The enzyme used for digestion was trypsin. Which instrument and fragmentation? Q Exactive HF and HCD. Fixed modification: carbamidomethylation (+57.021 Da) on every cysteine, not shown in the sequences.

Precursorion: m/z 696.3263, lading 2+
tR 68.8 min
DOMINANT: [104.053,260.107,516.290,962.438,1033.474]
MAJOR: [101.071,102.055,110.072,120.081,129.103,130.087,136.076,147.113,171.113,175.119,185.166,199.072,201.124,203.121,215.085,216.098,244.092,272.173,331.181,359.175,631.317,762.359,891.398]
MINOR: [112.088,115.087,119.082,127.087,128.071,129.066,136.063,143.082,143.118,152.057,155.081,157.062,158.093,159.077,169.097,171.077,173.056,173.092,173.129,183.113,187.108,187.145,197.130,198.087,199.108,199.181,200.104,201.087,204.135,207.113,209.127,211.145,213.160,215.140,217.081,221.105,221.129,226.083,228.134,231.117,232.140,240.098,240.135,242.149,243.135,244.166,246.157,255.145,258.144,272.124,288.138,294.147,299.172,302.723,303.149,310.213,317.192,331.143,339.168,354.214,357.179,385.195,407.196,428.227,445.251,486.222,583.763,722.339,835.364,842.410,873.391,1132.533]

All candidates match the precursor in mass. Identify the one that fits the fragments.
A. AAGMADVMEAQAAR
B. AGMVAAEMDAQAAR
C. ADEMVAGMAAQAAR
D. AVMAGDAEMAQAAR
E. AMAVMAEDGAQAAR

Best fit: B
Compare the matched b and y ions: 8 for A, 14 for B, 5 for C, 7 for D and 5 for E.

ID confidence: very strong
Assignments: 101.071: a(2)+; 102.055: immonium E; 104.053: immonium M; 112.088: immonium R-NH3; 129.066: b(2)+; 158.093: y(1)-NH3+; 175.119: y(1)+; 242.149: internal VAA; 246.157: y(2)+; 260.107: b(3)+; 272.124: internal AAE; 288.138: internal GMV; 317.192: y(3)+; 331.181: a(4)+; 359.175: b(4)+; 428.227: y(4)-NH3+; 445.251: y(4)+; 516.290: y(5)+; 631.317: y(6)+; 762.359: y(7)+; 873.391: y(8)-H2O+; 891.398: y(8)+; 962.438: y(9)+; 1033.474: y(10)+; 1132.533: y(11)+